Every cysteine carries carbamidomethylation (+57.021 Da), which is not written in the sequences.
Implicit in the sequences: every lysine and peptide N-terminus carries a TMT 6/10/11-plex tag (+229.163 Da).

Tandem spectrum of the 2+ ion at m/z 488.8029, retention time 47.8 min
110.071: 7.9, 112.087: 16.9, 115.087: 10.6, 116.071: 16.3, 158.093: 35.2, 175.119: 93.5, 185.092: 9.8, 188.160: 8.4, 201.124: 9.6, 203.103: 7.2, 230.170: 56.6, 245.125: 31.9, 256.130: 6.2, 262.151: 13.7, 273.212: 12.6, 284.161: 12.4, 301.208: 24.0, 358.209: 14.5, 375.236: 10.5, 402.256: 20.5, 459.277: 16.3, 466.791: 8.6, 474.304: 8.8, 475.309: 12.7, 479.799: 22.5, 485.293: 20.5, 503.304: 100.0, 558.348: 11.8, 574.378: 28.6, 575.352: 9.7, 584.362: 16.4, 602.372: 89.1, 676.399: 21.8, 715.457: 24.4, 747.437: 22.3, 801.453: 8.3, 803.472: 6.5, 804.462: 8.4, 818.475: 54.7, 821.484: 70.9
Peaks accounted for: y_1 +R (175.119); y_2 +S (262.151); y_3 +L (375.236); y_4 +V (474.304); y_5 +T (575.352); y_6 +T (676.399); b_1 +A (301.208); b_2 +T (402.256); b_3 +T (503.304); b_4 +V (602.372); b_5 +L (715.457); y_1-NH3 (158.093); y_2-NH3 (245.125); y_3-NH3 (358.209); b_3-H2O (485.293); b_4-H2O (584.362); a_1 (273.212); a_3 (475.309); a_4 (574.378); precursor-H2O++ (479.799); internal-TT-H2O (185.092); internal-TV (201.124); internal-TT (203.103); imm R-NH3 (112.087); intact tag (230.170)
Likeliest peptide: ATTVLSR
Confidence in the match: 0.99
Other possibilities: none in contention
Molecular formula: C39[13C]4H78N11[15N]O13
Theoretical neutral mass: 975.5916 Da
Error: -0.3 ppm
Matched intensity: 73%
Bond coverage: 6 of 6
Observed mass: 975.591 Da
Peptide ends: one end was not made by the enzyme
Order not fixed by the main ion series: none

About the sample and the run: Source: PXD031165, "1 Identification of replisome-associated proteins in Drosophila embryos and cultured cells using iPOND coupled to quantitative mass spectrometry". Species of origin: Drosophila melanogaster. Experimental condition: extract: iPOND streptavidin pull-down of EdU-labelled nascent chromatin; multiplexed conditions: EdU pulse and thymidine chase replicates. Digestion: trypsin. Fragmentation type: HCD.